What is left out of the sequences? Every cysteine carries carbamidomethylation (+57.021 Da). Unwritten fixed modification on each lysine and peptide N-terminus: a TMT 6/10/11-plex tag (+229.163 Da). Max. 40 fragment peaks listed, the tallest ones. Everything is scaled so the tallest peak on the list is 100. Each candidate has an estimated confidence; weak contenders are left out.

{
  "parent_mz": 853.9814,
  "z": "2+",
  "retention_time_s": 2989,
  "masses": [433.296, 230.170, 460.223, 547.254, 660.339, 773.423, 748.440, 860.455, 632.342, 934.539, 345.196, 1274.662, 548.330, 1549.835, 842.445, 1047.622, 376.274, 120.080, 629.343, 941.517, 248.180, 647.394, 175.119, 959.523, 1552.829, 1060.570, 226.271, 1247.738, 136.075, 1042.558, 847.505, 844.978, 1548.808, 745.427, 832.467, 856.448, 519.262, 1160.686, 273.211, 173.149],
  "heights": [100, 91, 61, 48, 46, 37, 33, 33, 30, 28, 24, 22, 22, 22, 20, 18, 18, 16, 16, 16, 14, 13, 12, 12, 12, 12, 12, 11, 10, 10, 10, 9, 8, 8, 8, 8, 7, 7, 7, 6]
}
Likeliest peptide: DDSILSVTVDGK
Estimated confidence: confident
Other possibilities: nothing close
Modifications: only the fixed ones | Formula: C68[13C]8H129N15[15N]2O26 | Calculated mass: 1705.9504 Da | Bonds covered: 10 of 11 | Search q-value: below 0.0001 | From protein: Cleavage and polyadenylation specificity factor subunit 3 (CPSF3, Q9UKF6) | Protein positions: 631-642 | Stretches of unproven order: V9-D10
Interpreted peaks:
m/z 376.27: y1 +K
m/z 433.30: y2 +G
m/z 647.39: y4 +VD
m/z 748.44: y5 +T
m/z 847.51: y6 +V
m/z 934.54: y7 +S
m/z 1047.62: y8 +L
m/z 1247.74: y10 +SI
m/z 345.20: b1 +D
m/z 460.22: b2 +D
m/z 547.25: b3 +S
m/z 660.34: b4 +I
m/z 773.42: b5 +L
m/z 860.46: b6 +S
m/z 959.52: b7 +V
m/z 1060.57: b8 +T
m/z 1274.66: b10 +VD
m/z 842.45: b6-18
m/z 941.52: b7-18
m/z 1042.56: b8-18
m/z 519.26: a3
m/z 632.34: a4
m/z 745.43: a5
m/z 844.98: parent-18^2
m/z 230.17: cleaved tag

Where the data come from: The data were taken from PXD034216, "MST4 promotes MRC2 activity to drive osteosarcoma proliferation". This one is from Homo sapiens. Sample conditions: strain: SaOS-2; material: osteosarcoma cells; tmt mix: MST4 overexpression and empty vector control, three replicates each. Protease: trypsin. Note that the data were acquired on Orbitrap Fusion with HCD fragmentation.